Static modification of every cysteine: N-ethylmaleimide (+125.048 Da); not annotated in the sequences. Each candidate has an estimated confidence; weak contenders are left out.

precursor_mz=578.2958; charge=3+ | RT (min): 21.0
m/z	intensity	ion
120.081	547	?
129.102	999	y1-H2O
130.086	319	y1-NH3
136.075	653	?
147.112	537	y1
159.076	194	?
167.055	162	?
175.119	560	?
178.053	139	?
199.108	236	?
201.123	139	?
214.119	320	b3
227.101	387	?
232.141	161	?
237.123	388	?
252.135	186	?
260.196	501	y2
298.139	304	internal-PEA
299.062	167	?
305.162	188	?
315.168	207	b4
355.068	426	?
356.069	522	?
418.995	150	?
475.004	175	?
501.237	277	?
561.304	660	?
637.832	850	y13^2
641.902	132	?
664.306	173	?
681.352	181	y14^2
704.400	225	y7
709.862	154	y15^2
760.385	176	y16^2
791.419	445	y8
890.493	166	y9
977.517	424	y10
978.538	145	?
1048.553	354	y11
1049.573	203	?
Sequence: GGVTGSPEASVSGSKGDLK
Conf.: 99%
Mods: none | Molecular formula: C71H121N21O29 | Theoretical neutral mass: 1731.8639 Da | Error: +1.0 ppm | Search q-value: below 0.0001 | From protein: AHNAK nucleoprotein (Ahnak, A0ABK0LFP9) | Order taken from the database: G1-V3, P7-E8, G13-D17

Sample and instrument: Material from Rattus norvegicus was analysed. Experimental condition: material: cardiac mitochondria; treatment: ex vivo ischemia-reperfusion; medium: hyperglycemic Krebs-Henseleit buffer. Digest: trypsin. The instrument used was Q Exactive HF.